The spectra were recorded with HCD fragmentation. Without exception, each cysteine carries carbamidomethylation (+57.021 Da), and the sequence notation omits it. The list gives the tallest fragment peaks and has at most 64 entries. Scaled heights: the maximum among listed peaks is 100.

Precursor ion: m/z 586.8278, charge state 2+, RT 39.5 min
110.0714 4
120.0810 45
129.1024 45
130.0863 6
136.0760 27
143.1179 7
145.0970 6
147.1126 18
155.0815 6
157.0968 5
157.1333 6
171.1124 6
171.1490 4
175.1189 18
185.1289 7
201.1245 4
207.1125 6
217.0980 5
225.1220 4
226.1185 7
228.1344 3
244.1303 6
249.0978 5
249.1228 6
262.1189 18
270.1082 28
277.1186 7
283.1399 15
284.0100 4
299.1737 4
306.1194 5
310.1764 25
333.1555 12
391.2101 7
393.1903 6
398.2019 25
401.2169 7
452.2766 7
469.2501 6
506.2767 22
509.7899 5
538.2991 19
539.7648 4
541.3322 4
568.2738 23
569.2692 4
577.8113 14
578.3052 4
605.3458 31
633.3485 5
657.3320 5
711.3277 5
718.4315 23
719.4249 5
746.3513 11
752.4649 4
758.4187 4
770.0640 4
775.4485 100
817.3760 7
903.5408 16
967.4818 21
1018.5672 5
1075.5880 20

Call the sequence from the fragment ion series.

From precursor m/z 586.8278 and charge 2+, the neutral mass comes to 1171.641 Da.

y series, reading in from the C-terminus, initial value water plus a proton (19.018):
y1 175.1189: +156.1011 = R
y3 393.1903: +218.0714 = a gap, perhaps A + M(+15.99), or M + S
y4 506.2767: +113.0864 = L/I
y5 605.3458: +99.0691 = V
y6 718.4315: +113.0857 = L/I
y7 775.4485: +57.0170 = G
y8 903.5408: +128.0923 = K
y9 1018.5672: +115.0264 = D
y10 1075.5880: +57.0208 = G
Final y -> MH+: 97.06 = P

Start at 1.007 (a proton) and follow the b series from the N-terminus:
b2 155.0815: +154.0742 = a gap, perhaps G + P
b3 270.1082: +115.0267 = D
b4 398.2019: +128.0937 = K

Partial sequence: PGDKGLVL{218.0714}R. Mass does not tell L from I, so L stands for either.

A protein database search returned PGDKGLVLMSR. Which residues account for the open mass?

MS accounts for the 218.0714 gap (calc. 218.073).
Its calculated mass is 1171.638 Da, and the precursor gives 1171.641.

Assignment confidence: 0.99
Explained peaks: 143.12 -> internal GL-CO, 155.08 -> b2, 171.11 -> internal GL, 175.12 -> y1, 244.13 -> internal DK, 270.11 -> b3, 393.19 -> y3, 398.20 -> b4, 452.28 -> y8++, 506.28 -> y4, 509.79 -> y9++, 538.30 -> y10++, 577.81 -> precursor-H2O++, 578.31 -> precursor-NH3++, 605.35 -> y5, 718.43 -> y6, 758.42 -> y7-NH3, 775.45 -> y7, 903.54 -> y8, 1018.57 -> y9, 1075.59 -> y10